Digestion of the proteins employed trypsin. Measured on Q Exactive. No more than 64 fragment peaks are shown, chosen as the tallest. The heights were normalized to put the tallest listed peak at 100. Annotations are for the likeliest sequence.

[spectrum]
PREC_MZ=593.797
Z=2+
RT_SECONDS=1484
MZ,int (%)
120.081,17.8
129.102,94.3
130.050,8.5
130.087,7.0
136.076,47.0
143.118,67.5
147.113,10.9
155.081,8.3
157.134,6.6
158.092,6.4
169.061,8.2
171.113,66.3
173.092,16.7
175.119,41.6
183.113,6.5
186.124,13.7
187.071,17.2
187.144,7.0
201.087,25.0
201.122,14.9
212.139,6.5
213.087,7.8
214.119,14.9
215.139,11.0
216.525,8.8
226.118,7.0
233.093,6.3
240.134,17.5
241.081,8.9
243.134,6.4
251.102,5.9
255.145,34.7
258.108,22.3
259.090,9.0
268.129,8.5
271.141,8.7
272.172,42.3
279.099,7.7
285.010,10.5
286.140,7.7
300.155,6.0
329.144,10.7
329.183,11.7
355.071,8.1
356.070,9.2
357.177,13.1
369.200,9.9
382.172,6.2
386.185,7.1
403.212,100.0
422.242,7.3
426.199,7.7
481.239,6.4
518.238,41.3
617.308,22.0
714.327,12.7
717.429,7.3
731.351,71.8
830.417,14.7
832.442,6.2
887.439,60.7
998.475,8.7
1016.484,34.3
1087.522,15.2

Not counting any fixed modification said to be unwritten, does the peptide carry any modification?
None to report.

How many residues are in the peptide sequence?
It contains 11 residues.

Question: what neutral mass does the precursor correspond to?
Taking the proton mass 1.00728 off the m/z and then multiplying by 2 gives 1185.579 Da.

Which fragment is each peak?
175.119  y1 +R
272.172  y2 +P
403.212  y3 +M
518.238  y4 +D
617.308  y5 +V
731.351  y6 +N
830.417  y7 +V
887.439  y8 +G
1016.484  y9 +E
1087.522  y10 +A
171.113  b2 +VA
300.155  b3 +E
357.177  b4 +G
158.092  y1-17
255.145  y2-17
386.185  y3-17
714.327  y6-17
998.475  y9-18
143.118  a2
329.183  a4
169.061  int(EG-18)
173.092  int(AE-28)
186.124  int(VN-28)
187.071  int(EG)
201.087  int(AE)
214.119  int(VN)
258.108  int(AEG)
268.129  int(EGV-18)
271.141  int(GVN)
286.140  int(EGV)
329.144  int(NVD)

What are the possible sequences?
VAEGVNVDMPR (high)